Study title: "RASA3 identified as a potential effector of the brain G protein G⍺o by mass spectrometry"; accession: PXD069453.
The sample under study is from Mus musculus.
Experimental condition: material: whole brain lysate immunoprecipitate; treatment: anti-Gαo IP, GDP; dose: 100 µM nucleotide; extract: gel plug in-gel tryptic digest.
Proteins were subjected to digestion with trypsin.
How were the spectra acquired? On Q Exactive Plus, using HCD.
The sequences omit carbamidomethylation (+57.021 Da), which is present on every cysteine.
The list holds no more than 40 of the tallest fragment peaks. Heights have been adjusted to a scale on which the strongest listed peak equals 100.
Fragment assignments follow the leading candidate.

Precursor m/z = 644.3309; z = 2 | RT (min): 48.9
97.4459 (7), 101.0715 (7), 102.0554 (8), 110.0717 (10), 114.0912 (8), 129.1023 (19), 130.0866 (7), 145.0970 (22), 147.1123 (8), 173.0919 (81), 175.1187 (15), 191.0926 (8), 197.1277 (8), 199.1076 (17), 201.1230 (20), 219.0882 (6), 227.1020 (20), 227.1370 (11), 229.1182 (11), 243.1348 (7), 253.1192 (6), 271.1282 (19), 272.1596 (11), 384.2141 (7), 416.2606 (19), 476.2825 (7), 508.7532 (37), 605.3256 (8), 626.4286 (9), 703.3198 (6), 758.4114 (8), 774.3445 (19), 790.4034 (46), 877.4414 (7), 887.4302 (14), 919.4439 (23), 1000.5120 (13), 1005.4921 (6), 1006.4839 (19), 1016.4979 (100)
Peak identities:
mz,ion
1016.4979,y9
173.0919,b2
790.4034,y7
508.7532,y9(2+)
919.4439,y8
145.0970,a2
227.1020,int. PQ(deam)
201.1230,int. LS
199.1076,int. PQ(deam)-CO
175.1187,y1
272.1596,b3
102.0554,imm(E)
197.1277,int. VP
605.3256,y5
476.2825,y4
101.0715,imm(Q)
Candidate sequences:
- TAVPQ(deam)GQETLSR (very high)
Mods: deamidation on Q5; Calculated monoisotopic mass: 1286.6466 Da; Bond coverage: 7 of 11; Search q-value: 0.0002; From protein: Ankyrin-2 (Ank2, Q8C8R3); Residues: 3324-3335; Species: Mus musculus; Precursor neutral mass: 1286.647 Da; Residues whose order the peaks leave open: T1-A2, G6-Q7, T9-S11